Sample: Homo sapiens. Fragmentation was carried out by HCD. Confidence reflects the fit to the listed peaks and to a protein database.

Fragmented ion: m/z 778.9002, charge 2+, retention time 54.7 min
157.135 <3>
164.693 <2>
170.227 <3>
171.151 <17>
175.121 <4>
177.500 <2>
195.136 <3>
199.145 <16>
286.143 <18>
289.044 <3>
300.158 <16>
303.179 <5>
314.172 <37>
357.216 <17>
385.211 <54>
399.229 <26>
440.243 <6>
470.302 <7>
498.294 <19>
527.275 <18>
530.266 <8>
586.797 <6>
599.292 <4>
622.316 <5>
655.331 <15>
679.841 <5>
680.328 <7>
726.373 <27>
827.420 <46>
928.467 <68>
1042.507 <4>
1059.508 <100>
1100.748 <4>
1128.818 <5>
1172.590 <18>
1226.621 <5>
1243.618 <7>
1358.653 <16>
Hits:
  VVDAIMTTAQSHQR	99%
Elemental formula: C64H109N21O22S; Monoisotopic mass: 1555.7777 Da; Share of listed intensity explained: 94%; From protein: ATP-dependent 6-phosphofructokinase, platelet type (PFKP, Q01813); Protein positions: 197-210; Residues the ladder does not order: none
Assignments: {"175.121": "y1 +R", "303.179": "y2 +Q", "440.243": "y3 +H", "527.275": "y4 +S", "655.331": "y5 +Q", "726.373": "y6 +A", "827.420": "y7 +T", "928.467": "y8 +T", "1059.508": "y9 +M", "530.266": "y9++", "1172.590": "y10 +I", "586.797": "y10++", "1243.618": "y11 +A", "622.316": "y11++", "1358.653": "y12 +D", "679.841": "y12++", "199.145": "b2 +VV", "314.172": "b3 +D", "385.211": "b4 +A", "498.294": "b5 +I", "1226.621": "y11-NH3", "171.151": "a2", "357.216": "a4", "470.302": "a5", "286.143": "int. VDA", "300.158": "int. DAI", "399.229": "int. VDAI"}